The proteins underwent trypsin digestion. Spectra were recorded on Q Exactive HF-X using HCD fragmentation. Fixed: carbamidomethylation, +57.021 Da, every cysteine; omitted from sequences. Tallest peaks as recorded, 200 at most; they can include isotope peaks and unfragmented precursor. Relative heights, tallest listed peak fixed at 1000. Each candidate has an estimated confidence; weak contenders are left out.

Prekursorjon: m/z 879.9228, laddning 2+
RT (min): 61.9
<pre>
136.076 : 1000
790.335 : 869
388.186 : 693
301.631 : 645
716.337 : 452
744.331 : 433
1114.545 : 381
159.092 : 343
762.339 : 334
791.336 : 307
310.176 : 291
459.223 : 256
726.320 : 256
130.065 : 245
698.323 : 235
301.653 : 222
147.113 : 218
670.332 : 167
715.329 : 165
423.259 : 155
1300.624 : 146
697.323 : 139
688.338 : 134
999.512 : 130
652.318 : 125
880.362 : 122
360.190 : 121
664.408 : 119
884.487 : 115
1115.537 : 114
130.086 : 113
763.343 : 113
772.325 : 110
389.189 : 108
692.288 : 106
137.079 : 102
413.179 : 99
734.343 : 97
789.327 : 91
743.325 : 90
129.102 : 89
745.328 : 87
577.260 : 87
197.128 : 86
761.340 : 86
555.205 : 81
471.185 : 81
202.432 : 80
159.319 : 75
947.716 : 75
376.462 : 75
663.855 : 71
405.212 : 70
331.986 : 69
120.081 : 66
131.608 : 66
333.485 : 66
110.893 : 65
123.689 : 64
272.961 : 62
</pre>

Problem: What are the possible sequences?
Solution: (-17.03)-QIYAWDDGYQIIYK, near certain, 99%

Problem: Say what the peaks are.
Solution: 129.10: y1-H2O; 130.09: y1-NH3; 136.08: immonium Y; 137.08: immonium Y 13C; 147.11: y1; 159.09: immonium W; 197.13: a2; 310.18: y2; 360.19: a3; 388.19: b3; 389.19: b3 13C; 405.21: internal YQI; 423.26: y3; 459.22: b4; 664.41: y5; 884.49: y7; 999.51: y8; 1114.55: y9; 1300.62: y10

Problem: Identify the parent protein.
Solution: Olfactomedin-like protein 3 (olfml3, B5MFE9), residues 369 to 382; it is shared, with other genes numbering 1.

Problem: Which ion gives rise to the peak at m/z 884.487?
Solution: Assignment for m/z 884.487: y7, i.e. the last 7 residues (GYQIIYK), charge 1+.